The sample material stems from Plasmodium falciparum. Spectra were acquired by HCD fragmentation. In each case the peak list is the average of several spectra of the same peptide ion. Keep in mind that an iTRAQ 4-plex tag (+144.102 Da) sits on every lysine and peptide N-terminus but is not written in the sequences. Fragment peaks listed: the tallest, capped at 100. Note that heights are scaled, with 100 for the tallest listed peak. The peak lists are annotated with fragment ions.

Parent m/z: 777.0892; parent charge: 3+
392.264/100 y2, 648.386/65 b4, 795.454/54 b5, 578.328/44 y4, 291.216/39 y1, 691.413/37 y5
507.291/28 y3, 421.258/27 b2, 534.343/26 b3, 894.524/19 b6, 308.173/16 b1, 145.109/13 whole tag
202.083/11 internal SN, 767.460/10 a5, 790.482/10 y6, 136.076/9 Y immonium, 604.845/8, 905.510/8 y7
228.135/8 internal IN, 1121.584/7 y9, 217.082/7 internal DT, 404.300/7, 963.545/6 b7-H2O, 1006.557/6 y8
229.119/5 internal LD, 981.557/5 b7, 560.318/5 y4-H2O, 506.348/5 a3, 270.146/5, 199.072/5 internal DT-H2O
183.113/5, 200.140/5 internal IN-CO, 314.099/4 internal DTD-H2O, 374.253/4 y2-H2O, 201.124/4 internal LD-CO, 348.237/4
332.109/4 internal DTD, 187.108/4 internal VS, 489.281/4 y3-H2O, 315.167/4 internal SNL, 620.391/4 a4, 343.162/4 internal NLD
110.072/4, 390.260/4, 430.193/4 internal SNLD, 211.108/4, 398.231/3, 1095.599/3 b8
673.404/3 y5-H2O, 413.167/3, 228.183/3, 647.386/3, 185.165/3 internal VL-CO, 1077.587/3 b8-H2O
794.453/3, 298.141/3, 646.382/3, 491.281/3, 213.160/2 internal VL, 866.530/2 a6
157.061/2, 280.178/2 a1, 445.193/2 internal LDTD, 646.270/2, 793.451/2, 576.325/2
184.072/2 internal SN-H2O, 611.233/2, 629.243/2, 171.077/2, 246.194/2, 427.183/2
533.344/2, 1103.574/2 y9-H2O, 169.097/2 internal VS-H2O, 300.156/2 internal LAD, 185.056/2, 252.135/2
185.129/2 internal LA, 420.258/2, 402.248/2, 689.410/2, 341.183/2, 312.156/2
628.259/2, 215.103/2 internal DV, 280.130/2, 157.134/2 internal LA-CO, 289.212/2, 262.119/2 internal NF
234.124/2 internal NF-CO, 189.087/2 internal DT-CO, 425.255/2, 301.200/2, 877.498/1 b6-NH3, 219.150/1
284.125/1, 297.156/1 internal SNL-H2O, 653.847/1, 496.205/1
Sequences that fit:
1. YIINFVSNLDTDVLADTK, very strong
Modifications: only the fixed ones | Monoisotopic mass: 2328.2457 Da | Intensity explained: 85% | Bond coverage: 17 of 17 | Source protein: Aminopeptidase N (M1AAP, O96935) | Protein's organism: Plasmodium falciparum | Order not fixed by the main ion series: none